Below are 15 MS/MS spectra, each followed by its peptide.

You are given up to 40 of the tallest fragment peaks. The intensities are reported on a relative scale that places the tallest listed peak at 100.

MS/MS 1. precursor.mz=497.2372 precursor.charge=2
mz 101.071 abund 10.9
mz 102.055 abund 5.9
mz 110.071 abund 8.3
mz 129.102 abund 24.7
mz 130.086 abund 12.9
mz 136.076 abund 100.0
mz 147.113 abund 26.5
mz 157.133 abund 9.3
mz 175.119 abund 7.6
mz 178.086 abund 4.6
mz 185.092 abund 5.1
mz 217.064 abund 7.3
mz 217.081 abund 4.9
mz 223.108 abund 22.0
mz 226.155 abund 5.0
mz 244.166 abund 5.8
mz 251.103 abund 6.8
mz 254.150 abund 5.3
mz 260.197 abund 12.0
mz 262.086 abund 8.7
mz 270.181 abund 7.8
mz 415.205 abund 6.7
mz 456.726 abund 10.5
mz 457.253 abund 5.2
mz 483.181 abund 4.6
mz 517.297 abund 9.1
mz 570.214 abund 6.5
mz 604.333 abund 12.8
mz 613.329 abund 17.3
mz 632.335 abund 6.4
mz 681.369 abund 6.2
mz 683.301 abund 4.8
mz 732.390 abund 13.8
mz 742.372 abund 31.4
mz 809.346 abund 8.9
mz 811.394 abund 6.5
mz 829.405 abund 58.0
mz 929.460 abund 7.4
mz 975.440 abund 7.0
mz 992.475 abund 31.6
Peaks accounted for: 147.113: y1 +K; 260.197: y2 +L; 517.297: y5 +GAE; 604.333: y6 +S; 732.390: y8 +GA; 262.086: b2 +M(ox)N; 129.102: y1-H2O; 130.086: y1-NH3; 829.405: y9-NH3; 415.205: y9-NH3++; 102.055: imm(E)
Peptide: M(ox)NGASGAELK, secure
Intensity explained: 34%

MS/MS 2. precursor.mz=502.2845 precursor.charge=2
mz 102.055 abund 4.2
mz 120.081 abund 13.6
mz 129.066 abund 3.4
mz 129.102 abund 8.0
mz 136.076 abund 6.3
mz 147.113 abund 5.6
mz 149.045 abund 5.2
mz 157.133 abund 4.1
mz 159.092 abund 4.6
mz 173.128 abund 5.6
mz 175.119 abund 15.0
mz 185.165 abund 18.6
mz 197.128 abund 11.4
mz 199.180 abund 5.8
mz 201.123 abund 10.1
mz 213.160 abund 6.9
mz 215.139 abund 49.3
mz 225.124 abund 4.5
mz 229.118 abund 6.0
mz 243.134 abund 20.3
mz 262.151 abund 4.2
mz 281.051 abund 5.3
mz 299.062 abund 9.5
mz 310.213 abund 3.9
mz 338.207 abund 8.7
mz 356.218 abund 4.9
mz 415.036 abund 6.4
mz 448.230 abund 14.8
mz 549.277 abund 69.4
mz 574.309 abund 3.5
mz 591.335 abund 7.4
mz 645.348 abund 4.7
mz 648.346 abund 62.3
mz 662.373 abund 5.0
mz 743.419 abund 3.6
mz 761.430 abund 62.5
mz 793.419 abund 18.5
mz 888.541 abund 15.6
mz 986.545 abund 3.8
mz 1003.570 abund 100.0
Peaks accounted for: 175.119: y1 +R; 262.151: y2 +S; 448.230: y3 +W; 549.277: y4 +T; 648.346: y5 +V; 761.430: y6 +I; 243.134: b2 +EI; 356.218: b3 +I; 743.419: y6-H2O; 225.124: b2-H2O; 338.207: b3-H2O; 102.055: a1; 215.139: a2; 173.128: int VT-CO; 185.165: int IV-CO; 201.123: int VT; 213.160: int IV; 159.092: imm(W)
Peptide: EIIVTWSR, secure
Intensity explained: 59%

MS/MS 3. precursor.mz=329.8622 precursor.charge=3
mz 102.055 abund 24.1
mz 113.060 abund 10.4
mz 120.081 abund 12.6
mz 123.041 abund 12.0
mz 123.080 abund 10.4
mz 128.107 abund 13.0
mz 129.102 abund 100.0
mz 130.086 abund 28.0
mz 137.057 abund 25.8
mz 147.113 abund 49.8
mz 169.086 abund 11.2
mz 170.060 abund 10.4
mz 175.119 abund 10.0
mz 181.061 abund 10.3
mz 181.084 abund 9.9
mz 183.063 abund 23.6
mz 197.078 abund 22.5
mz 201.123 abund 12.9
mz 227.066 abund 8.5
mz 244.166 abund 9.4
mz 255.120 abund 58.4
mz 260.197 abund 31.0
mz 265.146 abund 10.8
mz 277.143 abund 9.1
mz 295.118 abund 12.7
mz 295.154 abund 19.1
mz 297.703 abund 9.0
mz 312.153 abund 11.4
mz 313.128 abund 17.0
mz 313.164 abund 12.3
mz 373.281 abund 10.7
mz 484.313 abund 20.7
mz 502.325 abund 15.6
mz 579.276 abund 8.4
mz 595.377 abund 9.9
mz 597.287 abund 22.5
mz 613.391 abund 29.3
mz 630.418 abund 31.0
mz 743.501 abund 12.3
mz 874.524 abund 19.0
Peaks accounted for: 147.113: y1 +K; 260.197: y2 +L; 373.281: y3 +L; 502.325: y4 +E; 630.418: y5 +K; 743.501: y6 +I; 129.102: y1-H2O; 130.086: y1-NH3; 484.313: y4-H2O; 613.391: y5-NH3; 227.066: b2-H2O; 597.287: b5-H2O; 102.055: a1
Peptide: EDIKELLK, secure
Intensity explained: 49%

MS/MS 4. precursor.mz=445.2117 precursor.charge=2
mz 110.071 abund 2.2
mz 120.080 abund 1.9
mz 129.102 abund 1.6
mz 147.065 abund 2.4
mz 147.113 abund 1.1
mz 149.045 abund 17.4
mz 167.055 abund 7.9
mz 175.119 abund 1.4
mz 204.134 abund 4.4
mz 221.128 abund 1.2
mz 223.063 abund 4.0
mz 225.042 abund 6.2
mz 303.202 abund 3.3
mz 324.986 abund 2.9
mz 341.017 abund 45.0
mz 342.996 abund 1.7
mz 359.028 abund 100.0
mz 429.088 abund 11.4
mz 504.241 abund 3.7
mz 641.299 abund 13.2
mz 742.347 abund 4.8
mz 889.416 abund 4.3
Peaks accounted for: 175.119: y1 +R; 504.241: y4 +EEA; 641.299: y5 +H; 742.347: y6 +T; 221.128: a2; 889.416: parent; 110.071: imm(H); 120.080: imm(F)
Peptide: FTHEEAR, probable
Intensity explained: 14%

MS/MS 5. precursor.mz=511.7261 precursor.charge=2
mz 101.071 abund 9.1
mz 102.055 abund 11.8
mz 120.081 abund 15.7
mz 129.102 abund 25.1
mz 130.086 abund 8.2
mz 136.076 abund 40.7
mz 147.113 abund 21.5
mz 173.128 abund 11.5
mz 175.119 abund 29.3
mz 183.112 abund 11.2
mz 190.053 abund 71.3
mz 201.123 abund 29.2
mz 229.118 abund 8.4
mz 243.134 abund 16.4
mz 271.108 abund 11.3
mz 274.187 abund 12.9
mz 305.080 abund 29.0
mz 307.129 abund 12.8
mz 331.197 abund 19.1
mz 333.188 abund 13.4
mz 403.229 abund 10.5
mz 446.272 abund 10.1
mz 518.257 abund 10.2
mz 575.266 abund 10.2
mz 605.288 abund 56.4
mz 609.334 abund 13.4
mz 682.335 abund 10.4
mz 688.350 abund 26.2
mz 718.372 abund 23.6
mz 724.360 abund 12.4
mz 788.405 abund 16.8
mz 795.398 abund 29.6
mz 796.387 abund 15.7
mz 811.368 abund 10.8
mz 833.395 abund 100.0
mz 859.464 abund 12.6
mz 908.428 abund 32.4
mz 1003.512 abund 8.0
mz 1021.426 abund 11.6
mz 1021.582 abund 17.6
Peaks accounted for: 175.119: y1 +R; 274.187: y2 +V; 403.229: y3 +E; 518.257: y4 +D; 605.288: y5 +S; 718.372: y6 +L; 833.395: y7 +D; 190.053: b1 +(ac)-M(ox); 305.080: b2 +D; 173.128: int LS-CO; 183.112: int LS-H2O; 201.123: int LS; 229.118: int DL; 102.055: imm(E)
Peptide: (ac)-M(ox)DLSDEVR, secure
Intensity explained: 49%

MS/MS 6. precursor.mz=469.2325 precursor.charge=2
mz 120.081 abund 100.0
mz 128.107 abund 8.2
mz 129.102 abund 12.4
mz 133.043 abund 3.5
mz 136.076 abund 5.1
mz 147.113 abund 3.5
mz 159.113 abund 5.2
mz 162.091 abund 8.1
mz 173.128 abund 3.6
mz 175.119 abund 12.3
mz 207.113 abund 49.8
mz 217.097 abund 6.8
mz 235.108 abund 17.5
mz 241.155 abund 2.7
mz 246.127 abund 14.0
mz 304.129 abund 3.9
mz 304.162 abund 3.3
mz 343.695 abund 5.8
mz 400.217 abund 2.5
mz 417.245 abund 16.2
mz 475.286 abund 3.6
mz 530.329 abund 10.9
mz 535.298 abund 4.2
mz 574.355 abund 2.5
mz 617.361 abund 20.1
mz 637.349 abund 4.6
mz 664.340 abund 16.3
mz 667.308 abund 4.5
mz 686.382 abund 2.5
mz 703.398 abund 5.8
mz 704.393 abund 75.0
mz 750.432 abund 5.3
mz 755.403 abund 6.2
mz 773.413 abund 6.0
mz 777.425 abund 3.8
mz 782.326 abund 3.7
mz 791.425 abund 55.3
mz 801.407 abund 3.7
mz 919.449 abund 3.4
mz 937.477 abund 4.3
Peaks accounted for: 175.119: y1 +R; 535.298: y4 +NFV; 664.340: y5 +E; 777.425: y6 +L; 133.043: a1; 246.127: a2; 120.081: imm(F)
Peptide: C(cam)LENFVR, secure
Intensity explained: 29%

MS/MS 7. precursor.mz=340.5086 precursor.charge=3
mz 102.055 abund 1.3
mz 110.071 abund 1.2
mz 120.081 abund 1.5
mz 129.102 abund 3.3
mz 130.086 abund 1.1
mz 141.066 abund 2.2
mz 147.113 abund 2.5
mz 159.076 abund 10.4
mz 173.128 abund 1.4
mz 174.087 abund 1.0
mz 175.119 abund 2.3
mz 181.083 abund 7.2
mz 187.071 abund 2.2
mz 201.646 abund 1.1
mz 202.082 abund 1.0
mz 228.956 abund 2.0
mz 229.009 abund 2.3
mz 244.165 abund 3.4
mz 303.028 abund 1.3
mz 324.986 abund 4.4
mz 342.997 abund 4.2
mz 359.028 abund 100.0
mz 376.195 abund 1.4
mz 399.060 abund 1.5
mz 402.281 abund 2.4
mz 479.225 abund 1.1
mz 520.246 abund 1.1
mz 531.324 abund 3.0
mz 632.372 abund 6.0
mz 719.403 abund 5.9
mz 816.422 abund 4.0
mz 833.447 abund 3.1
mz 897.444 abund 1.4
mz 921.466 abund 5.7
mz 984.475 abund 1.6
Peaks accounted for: 147.113: y1 +K; 402.281: y3 +VR; 201.646: y3++; 531.324: y4 +E; 632.372: y5 +T; 719.403: y6 +S; 833.447: y7 +N; 187.071: b2 +DA; 129.102: y1-H2O; 130.086: y1-NH3; 816.422: y7-NH3; 159.076: a2; 102.055: imm(E)
Peptide: DANSTEVRK, secure
Intensity explained: 24%

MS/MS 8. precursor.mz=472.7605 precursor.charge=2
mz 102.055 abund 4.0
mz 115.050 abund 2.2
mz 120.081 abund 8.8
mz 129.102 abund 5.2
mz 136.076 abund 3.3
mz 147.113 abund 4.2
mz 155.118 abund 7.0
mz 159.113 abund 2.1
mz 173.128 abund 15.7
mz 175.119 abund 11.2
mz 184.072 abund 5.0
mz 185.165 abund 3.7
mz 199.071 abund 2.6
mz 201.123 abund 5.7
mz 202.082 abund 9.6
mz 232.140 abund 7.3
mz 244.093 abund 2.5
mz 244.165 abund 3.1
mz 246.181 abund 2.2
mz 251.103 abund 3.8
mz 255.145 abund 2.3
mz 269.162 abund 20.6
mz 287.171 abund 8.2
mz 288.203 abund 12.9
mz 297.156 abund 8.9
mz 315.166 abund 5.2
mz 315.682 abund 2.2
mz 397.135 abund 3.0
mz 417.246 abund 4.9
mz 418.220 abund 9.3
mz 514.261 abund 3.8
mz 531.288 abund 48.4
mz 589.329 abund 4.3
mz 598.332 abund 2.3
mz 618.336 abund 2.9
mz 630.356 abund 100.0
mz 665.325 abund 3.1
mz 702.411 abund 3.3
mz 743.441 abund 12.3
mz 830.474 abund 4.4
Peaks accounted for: 175.119: y1 +R; 288.203: y2 +I; 417.246: y3 +E; 531.288: y4 +N; 630.356: y5 +V; 315.682: y5++; 743.441: y6 +I; 830.474: y7 +S; 115.050: b2 +GG; 202.082: b3 +S; 315.166: b4 +I; 514.261: y4-NH3; 184.072: b3-H2O; 297.156: b4-H2O; 287.171: a4; 173.128: int SI-CO; 201.123: int SI; 244.093: int NE; 102.055: imm(E)
Peptide: GGSIVNEIR, secure
Intensity explained: 72%

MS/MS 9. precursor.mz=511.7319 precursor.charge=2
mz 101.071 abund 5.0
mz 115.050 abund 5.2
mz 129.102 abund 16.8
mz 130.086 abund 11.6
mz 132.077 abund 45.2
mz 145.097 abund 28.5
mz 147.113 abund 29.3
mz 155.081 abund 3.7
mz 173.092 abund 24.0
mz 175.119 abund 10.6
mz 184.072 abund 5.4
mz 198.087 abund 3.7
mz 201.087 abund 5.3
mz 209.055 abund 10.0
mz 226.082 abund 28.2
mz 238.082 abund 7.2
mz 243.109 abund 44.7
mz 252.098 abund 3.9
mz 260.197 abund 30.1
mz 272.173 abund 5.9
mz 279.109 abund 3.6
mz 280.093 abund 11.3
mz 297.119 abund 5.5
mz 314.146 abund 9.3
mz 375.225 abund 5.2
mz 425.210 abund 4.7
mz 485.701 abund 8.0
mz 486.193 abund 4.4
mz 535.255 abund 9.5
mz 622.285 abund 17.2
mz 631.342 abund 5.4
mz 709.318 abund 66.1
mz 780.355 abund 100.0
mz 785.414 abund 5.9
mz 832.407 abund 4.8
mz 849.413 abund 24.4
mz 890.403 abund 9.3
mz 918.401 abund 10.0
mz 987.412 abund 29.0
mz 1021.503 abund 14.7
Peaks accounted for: 147.113: y1 +K; 260.197: y2 +L; 375.225: y3 +D; 535.255: y4 +C(cam); 622.285: y5 +S; 709.318: y6 +S; 780.355: y7 +A; 243.109: b2 +NQ; 314.146: b3 +A; 129.102: y1-H2O; 130.086: y1-NH3; 890.403: y8-H2O; 226.082: b2-NH3; 297.119: b3-NH3; 101.071: imm(Q)
Peptide: NQASSC(cam)DLK, secure
Intensity explained: 58%

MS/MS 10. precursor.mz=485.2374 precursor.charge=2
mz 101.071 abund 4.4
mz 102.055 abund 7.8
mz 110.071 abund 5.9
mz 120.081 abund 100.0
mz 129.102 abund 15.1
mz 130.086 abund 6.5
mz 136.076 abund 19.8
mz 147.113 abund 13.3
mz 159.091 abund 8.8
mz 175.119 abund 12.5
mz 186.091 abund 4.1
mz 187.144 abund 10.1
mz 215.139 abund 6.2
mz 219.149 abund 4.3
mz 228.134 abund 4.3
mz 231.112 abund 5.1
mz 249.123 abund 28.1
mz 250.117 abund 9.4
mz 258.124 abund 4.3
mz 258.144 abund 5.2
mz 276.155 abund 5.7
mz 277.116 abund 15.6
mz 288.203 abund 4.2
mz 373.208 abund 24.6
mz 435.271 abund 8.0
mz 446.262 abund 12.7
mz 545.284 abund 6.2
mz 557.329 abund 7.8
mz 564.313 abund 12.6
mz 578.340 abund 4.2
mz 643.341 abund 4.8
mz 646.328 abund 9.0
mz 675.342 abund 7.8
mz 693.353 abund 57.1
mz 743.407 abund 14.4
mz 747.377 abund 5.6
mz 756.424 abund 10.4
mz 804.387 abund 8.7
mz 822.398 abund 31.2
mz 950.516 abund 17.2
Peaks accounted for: 175.119: y1 +R; 288.203: y2 +L; 435.271: y3 +F; 564.313: y4 +E; 693.353: y5 +E; 822.398: y6 +E; 277.116: b2 +FE; 675.342: y5-H2O; 804.387: y6-H2O; 249.123: a2; 102.055: imm(E); 120.081: imm(F)
Peptide: FEEEFLR, secure
Intensity explained: 54%

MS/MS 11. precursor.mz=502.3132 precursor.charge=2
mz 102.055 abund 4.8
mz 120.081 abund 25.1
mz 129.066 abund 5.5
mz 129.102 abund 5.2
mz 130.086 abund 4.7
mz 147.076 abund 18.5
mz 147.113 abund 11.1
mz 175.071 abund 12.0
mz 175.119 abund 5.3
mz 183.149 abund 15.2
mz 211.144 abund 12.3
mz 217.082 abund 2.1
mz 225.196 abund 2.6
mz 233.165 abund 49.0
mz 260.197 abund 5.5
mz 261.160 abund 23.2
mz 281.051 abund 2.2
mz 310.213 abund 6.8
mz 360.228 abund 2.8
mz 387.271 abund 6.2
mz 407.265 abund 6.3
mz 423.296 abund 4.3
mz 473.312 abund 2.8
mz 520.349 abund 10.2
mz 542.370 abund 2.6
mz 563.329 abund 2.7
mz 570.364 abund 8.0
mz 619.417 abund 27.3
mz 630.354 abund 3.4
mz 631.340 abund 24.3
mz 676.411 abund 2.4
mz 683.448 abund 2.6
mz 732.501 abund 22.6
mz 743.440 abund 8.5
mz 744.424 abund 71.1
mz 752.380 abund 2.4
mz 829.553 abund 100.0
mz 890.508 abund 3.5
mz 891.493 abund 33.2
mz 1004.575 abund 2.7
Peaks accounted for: 147.113: y1 +K; 260.197: y2 +I; 407.265: y3 +F; 520.349: y4 +L; 619.417: y5 +V; 310.213: y5++; 732.501: y6 +L; 829.553: y7 +P; 175.071: b2 +SS; 744.424: b7; 129.102: y1-H2O; 130.086: y1-NH3; 147.076: a2; 183.149: int PL-CO; 211.144: int PL; 233.165: int LF-CO; 261.160: int LF; 360.228: int VLF; 423.296: int PLVL; 473.312: int LVLF; 570.364: int PLVLF; 683.448: int PLVLFI; 120.081: imm(F)
Peptide: SSPLVLFIK, secure
Intensity explained: 80%

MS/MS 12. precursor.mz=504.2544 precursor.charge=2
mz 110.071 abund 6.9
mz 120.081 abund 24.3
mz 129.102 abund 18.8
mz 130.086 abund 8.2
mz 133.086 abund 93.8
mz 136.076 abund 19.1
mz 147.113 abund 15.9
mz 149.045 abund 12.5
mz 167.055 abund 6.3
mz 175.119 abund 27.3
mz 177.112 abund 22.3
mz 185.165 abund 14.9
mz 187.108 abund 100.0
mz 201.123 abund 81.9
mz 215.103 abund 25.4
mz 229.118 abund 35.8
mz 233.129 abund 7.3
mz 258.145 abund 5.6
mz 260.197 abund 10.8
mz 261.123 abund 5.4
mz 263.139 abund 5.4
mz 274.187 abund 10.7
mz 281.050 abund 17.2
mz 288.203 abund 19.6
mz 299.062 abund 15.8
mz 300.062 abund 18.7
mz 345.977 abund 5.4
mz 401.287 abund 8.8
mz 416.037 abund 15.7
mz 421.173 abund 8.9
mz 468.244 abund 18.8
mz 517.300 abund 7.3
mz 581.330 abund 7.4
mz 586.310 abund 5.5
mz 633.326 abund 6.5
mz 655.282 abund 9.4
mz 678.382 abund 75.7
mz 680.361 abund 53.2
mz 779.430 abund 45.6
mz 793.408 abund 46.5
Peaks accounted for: 147.113: y1 +K; 468.244: y4 +SFS; 581.330: y5 +I; 678.382: y6 +P; 793.408: y7 +D; 215.103: b2 +DV; 129.102: y1-H2O; 130.086: y1-NH3; 187.108: a2; 120.081: imm(F)
Peptide: DVDPISFSK, secure
Intensity explained: 36%

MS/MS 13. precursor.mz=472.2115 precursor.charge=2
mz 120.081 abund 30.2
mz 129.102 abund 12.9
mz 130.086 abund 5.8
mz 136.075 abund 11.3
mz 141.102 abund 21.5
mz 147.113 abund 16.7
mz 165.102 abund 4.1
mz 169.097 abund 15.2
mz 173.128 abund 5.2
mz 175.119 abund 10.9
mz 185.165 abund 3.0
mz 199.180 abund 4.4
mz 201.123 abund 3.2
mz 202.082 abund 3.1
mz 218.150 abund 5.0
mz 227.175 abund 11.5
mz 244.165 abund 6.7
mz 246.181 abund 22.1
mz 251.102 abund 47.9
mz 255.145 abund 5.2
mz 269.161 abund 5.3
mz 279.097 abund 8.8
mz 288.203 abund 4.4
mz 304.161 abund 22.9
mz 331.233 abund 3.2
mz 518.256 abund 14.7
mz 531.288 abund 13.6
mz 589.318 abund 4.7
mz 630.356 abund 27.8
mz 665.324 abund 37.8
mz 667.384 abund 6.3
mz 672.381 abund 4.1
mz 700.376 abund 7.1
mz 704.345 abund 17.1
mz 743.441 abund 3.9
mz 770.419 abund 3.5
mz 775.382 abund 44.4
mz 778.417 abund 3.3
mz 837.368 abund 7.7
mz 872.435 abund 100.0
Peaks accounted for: 175.119: y1 +R; 304.161: y2 +E; 518.256: y4 +VD; 665.324: y5 +F; 279.097: b2 +DY; 251.102: a2; 120.081: imm(F); 136.075: imm(Y)
Peptide: DYFVDER, probable
Intensity explained: 31%

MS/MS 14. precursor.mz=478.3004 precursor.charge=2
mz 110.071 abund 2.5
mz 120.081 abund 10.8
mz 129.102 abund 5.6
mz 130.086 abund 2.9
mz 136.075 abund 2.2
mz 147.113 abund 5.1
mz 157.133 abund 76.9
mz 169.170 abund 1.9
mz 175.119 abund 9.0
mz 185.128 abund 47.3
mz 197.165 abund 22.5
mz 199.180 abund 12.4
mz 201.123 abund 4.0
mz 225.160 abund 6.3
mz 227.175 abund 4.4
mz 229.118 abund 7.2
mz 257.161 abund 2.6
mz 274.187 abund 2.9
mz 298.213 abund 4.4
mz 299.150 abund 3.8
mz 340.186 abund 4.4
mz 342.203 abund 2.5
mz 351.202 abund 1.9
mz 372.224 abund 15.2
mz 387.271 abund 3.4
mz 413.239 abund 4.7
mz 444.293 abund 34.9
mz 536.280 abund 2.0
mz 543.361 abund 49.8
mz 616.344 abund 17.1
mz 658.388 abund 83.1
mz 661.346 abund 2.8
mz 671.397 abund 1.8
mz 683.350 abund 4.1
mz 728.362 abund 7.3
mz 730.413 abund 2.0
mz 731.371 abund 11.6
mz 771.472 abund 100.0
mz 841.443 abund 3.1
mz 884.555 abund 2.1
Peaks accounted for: 175.119: y1 +R; 274.187: y2 +V; 387.271: y3 +L; 444.293: y4 +G; 543.361: y5 +V; 658.388: y6 +D; 771.472: y7 +L; 884.555: y8 +L; 185.128: b2 +AL; 298.213: b3 +L; 413.239: b4 +D; 257.161: y2-NH3; 157.133: a2; 199.180: int LL-CO; 201.123: int LD-CO; 227.175: int LL; 229.118: int LD; 342.203: int LLD
Peptide: ALLDVGLVR, secure
Intensity explained: 77%

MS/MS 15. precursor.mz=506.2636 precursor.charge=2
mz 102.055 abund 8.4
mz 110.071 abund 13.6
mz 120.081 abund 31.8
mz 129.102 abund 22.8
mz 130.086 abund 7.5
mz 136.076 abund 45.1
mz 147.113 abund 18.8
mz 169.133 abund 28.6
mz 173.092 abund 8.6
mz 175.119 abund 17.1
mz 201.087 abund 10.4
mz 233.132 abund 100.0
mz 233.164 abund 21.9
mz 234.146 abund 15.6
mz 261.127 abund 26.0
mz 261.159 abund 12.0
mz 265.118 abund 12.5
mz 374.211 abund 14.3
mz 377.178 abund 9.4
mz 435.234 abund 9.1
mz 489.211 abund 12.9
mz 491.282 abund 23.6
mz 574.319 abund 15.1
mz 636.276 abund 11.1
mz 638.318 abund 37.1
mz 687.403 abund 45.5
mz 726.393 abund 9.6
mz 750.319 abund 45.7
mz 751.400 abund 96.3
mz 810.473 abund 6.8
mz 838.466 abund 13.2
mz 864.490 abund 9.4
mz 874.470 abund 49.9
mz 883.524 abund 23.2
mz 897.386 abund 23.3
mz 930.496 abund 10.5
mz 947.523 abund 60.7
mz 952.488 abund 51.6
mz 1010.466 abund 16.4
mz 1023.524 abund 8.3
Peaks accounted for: 147.113: y1 +K; 234.146: y2 +S; 491.282: y5 +SGL; 638.318: y6 +M(ox); 751.400: y7 +L; 864.490: y8 +I; 261.127: b2 +M(ox)I; 374.211: b3 +L; 129.102: y1-H2O; 130.086: y1-NH3; 574.319: y6-CH4SO; 687.403: y7-CH4SO; 233.132: a2
Peptide: M(ox)ILM(ox)SGLSK, secure
Intensity explained: 43%

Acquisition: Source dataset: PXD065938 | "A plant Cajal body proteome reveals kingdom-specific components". Species sampled: Nicotiana benthamiana. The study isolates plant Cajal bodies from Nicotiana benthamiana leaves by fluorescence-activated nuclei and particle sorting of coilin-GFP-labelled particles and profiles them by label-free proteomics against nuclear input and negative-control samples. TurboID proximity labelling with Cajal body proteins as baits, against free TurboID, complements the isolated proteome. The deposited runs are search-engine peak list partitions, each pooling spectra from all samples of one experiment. Proteolysis was carried out with trypsin. Where isotope peaks gave a fragment's charge, it was converted to its singly charged m/z.